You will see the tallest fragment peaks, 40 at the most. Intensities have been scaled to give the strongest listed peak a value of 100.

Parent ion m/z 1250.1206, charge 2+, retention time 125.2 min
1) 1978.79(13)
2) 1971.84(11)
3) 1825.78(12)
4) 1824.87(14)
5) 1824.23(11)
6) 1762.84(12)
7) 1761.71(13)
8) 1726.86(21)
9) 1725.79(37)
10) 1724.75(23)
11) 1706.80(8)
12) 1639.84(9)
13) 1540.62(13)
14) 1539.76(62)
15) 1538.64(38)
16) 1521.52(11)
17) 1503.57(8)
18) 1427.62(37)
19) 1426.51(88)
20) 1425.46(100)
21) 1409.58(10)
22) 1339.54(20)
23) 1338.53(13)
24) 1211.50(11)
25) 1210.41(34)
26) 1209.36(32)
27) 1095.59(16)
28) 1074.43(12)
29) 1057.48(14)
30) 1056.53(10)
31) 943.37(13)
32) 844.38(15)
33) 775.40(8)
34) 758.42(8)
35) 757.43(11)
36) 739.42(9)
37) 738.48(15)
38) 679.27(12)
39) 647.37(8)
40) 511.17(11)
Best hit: EIQSAFVSVLSENDELSQDVASK(+4.03)
Match confidence: 0.90
PTMs: a SILAC label on K23
Elemental formula: C106H167[2H]4N27O42
Calculated mass: 2498.2326 Da
Mass error: -2.4 ppm
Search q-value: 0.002
From protein: Proteasome adapter and scaffold protein ECM29 (ECPAS, Q5VYK3)
Neutral mass: 2498.227 Da
Order not fixed by the main ion series: E1-V7, S8-V9, D14-L16, S17-K23
What each peak is:
b5-H2O	511.17
y7	738.48
y7 isotope	739.42
b7-H2O	757.43
b7	775.40
b8-H2O	844.38
b9-H2O	943.37
b10-H2O	1056.53
b10-NH3	1057.48
b10	1074.43
y10	1095.59
y11	1209.36
y12	1338.53
y13	1425.46
y13 isotope	1426.51
y14-NH3	1521.52
y14	1538.64
y16-H2O	1706.80
y16	1724.75
b16	1761.71
b16 isotope	1762.84

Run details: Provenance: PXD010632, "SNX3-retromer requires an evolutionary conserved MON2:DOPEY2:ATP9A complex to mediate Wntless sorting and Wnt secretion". The sample comes from Homo sapiens. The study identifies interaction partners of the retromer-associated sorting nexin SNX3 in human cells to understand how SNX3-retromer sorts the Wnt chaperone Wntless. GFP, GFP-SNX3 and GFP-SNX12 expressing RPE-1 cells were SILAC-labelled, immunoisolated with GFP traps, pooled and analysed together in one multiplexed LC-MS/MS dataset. The sample: strain: RPE-1; material: cell lysate; extract: GFP nanotrap immunoprecipitation; silac channels: GFP (light), GFP-SNX3 (medium), GFP-SNX12 (heavy). Peptides were produced with trypsin as the protease. Mass spectrometer: LTQ Orbitrap Velos. Fragmentation method: CID. Fragment tolerance: 0.5 m/z.